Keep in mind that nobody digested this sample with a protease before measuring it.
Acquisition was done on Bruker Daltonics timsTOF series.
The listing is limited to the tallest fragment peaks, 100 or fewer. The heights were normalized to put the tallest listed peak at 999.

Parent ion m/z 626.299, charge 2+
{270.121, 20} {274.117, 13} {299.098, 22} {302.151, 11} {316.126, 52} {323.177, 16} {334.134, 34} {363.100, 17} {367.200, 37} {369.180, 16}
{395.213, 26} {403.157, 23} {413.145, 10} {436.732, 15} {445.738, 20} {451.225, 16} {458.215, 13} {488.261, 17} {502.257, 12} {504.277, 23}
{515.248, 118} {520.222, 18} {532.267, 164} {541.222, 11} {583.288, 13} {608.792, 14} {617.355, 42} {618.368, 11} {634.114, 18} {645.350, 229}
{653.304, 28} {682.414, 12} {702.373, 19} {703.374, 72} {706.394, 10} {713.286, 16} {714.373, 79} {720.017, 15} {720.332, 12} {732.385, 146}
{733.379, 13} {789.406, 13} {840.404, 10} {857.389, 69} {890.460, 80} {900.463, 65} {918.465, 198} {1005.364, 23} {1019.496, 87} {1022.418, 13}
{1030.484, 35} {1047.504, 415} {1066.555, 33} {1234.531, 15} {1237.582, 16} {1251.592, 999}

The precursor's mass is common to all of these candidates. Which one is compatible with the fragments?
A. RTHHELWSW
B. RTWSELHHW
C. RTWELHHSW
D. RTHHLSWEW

Option: D; peptide: RTHHLSWEW. b and y ions matched: 5 for A, 1 for B, 1 for C and 11 for D.

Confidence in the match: almost certain
Fragment matches: internal-SW 274.12, y2-H2O 316.13, b5 2+ 323.18, y2 334.13, b3 395.21, internal-SWE 403.16, b7-NH3 2+ 451.23, a4 504.28, b4-NH3 515.25, y3 520.22, b4 532.27, a5 617.36, a5 13C 618.37, b5 645.35, b6-H2O 714.37, y5 720.33, b6 732.39, b6 13C 733.38, y6 857.39, a7 890.46, b7-H2O 900.46, b7 918.47, a8 1019.50, b8-NH3 1030.48, b8 1047.50, prec 1251.59